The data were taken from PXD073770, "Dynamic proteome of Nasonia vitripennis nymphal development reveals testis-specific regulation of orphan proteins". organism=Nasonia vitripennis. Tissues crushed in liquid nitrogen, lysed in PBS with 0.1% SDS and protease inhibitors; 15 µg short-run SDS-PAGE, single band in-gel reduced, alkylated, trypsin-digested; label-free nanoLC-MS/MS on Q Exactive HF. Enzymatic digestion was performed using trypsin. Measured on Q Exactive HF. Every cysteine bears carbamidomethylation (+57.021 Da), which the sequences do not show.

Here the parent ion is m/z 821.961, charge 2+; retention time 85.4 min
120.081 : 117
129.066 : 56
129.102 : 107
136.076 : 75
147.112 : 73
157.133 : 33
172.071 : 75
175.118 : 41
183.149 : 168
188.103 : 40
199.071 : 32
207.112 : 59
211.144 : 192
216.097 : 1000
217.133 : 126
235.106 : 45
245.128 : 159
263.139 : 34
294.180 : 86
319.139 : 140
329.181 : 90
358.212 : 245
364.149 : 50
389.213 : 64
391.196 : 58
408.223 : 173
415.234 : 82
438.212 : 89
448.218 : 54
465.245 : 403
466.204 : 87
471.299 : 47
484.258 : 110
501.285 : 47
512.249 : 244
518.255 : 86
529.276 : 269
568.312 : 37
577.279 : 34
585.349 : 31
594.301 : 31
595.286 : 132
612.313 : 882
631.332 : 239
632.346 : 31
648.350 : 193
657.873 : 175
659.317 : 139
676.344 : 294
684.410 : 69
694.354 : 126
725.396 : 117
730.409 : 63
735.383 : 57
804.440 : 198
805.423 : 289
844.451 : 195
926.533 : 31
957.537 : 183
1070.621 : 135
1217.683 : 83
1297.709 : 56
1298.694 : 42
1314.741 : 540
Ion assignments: 120.081 is imm. F; 129.102 is y(1)-H2O; 147.112 is y(1); 188.103 is a(2); 199.071 is b(2)-NH3; 216.097 is b(2); 329.181 is b(3); 358.212 is internal-IPF; 389.213 is y(3); 408.223 is b(4)-H2O; 471.299 is internal-IPFL; 518.255 is y(4); 657.873 is y(11)++; 684.410 is internal-PFLLNV; 730.409 is y(6); 844.451 is y(7); 957.537 is y(8); 1070.621 is y(9); 1217.683 is y(10); 1297.709 is y(11)-NH3; 1314.741 is y(11)
Possible identities:
1. TNIPFLLNVLENQK: high, 99%
Calculated mass: 1641.9090 Da | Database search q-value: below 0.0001 | Protein: Pyruvate carboxylase (100115516, A0A7M7TEM9) | Organism: Nasonia vitripennis | Stretches of unproven order: T1-N2, V9-L10, N12-Q13